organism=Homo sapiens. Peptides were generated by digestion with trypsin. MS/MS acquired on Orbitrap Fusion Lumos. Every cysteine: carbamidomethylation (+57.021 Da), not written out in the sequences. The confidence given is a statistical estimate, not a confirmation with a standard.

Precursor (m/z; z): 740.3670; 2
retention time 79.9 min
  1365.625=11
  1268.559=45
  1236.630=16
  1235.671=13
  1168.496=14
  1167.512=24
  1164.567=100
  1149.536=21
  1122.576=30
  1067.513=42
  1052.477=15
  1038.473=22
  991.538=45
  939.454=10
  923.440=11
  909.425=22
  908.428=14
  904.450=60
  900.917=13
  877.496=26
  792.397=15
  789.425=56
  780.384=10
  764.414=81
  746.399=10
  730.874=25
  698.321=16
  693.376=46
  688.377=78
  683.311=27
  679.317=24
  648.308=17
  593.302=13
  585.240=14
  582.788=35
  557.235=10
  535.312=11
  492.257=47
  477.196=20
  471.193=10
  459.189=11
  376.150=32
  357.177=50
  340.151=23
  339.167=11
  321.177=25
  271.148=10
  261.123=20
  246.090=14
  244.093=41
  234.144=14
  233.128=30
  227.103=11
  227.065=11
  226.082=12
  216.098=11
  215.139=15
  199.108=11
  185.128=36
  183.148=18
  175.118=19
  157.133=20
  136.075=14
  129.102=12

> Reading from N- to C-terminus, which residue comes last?
R, arginine.

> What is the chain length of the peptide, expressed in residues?
The peptide has 13 residues.

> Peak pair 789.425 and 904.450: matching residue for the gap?
The interval measures 115.025 and matches aspartate (D), residue mass 115.027.

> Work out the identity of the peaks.
175.118 -> y1 +R, 492.257 -> y4 +PGY, 688.377 -> y6 +PV, 789.425 -> y7 +T, 904.450 -> y8 +D, 1067.513 -> y9 +Y, 1164.567 -> y10 +P, 582.788 -> y10 2+, 648.308 -> y11 2+ +M, 185.128 -> b2 +LA, 157.133 -> a2, 376.150 -> int(PYD), 477.196 -> int(PYDT), 136.075 -> immonium Y

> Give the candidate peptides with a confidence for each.
LAMPYDTPVPGYR (confidence 99%)

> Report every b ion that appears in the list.
b2.

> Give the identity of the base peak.
You are looking at y10 at m/z 1164.567, which corresponds to the last 10 residues (PYDTPVPGYR), charge 1+.